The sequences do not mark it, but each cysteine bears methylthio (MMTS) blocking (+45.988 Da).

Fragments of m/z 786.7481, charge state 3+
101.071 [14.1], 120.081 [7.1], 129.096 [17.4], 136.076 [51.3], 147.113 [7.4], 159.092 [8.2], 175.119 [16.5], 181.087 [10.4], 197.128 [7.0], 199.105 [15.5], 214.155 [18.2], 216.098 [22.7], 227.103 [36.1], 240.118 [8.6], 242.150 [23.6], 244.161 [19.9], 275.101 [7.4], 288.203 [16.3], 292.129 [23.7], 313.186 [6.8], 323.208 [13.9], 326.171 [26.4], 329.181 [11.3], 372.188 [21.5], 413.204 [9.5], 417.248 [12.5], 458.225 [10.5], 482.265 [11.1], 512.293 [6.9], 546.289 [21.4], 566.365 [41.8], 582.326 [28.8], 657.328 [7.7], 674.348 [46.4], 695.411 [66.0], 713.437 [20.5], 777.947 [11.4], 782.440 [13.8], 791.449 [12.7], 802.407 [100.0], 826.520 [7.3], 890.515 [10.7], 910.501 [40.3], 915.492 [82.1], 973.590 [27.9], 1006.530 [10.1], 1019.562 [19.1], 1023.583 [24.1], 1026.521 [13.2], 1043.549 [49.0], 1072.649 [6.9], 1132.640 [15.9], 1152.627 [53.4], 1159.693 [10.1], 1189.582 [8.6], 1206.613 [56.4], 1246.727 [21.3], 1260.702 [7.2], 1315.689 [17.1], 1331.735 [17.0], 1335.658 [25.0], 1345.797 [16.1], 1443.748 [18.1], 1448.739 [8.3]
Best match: KQDPIISQLEYQIQQEELR, 99%
Mods: none
Formula: C103H168N28O35
Monoisotopic mass: 2357.2227 Da
Mass error: -0.1 ppm
Intensity explained: 68%
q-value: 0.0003
Neutral mass: 2357.222 Da
Ions assigned: 175.12 -> y1, 288.20 -> y2, 417.25 -> y3, 546.29 -> y4, 674.35 -> y5, 802.41 -> y6, 915.49 -> y7, 1043.55 -> y8, 1206.61 -> y9, 1335.66 -> y10, 1448.74 -> y11, 372.19 -> b3, 582.33 -> b5, 695.41 -> b6, 782.44 -> b7, 910.50 -> b8, 1023.58 -> b9, 512.29 -> b9(2+), 1152.63 -> b10, 1315.69 -> b11, 1443.75 -> b12, 1026.52 -> y8-NH3, 1189.58 -> y9-NH3, 120.08 -> b2-H2O(2+), 214.16 -> int. QL-CO, 216.10 -> int. SQ, 242.15 -> int. QL, 292.13 -> int. YQ, 326.17 -> int. DPI, 329.18 -> int. ISQ, 458.23 -> int. SQLE, 101.07 -> imm Q, 136.08 -> imm Y

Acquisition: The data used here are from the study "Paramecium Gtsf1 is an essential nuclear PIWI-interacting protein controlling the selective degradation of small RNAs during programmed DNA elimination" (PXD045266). The origin of the sample is Paramecium triaurelia. Cleaved with trypsin. The peptides were measured on LTQ Orbitrap Elite.